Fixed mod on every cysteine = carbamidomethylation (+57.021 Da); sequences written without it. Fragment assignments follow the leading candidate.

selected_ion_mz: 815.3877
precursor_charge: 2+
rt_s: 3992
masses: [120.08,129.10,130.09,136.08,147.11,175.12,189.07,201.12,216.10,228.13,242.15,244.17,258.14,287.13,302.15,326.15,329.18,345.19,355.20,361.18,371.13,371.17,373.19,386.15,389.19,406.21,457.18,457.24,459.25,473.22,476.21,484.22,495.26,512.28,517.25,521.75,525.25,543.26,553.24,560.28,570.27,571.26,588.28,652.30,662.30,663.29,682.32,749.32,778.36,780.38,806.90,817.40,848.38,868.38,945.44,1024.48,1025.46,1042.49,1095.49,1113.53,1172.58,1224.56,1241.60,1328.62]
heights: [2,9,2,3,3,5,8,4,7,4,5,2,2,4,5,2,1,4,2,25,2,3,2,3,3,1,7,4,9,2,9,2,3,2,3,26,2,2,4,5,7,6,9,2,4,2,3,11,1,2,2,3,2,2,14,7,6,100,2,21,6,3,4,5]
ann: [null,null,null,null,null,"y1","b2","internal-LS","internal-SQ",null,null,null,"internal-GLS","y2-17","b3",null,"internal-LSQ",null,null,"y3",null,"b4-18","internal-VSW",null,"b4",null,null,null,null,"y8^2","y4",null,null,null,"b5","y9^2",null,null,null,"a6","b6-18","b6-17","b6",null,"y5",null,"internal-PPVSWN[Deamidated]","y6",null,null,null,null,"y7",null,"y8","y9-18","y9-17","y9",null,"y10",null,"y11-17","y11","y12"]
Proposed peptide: MGLSQAPPVSWN[Deamidated]GER, probability 0.99
PTMs: deamidation on N12 | Calculated monoisotopic mass: 1628.7617 Da | Share of listed intensity explained: 76% | From protein: Ubiquitin carboxyl-terminal hydrolase 36 (USP36, Q9P275) | Residues: 1007-1021 | Protein's organism: Homo sapiens | Order not shown by the fragments: M1-G2, G13-E14

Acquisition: The origin of the sample is Homo sapiens. Recorded for this sample: method: label-free. Enzyme: trypsin. Fragmentation: HCD.